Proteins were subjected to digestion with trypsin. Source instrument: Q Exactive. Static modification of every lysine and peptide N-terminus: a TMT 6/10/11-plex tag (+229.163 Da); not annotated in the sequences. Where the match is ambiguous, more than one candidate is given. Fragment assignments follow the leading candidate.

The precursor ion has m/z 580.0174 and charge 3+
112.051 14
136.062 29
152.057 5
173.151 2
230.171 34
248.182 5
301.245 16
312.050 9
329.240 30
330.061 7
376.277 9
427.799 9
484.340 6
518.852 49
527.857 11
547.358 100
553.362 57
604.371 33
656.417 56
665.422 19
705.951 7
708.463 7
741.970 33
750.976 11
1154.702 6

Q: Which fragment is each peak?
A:
  547.358 parent-H3PO4^3+
  656.417 y8-H3PO4^2+
  518.852 b6-H3PO4^2+
  230.171 whole tag
  604.371 y3
  329.240 b1
  301.245 a1
  376.277 y1
  427.799 b4^2+
  484.340 b5^2+

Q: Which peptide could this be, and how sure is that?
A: VPAKLS(ph)PMK, 0.99

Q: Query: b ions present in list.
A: b1, b4 and b5.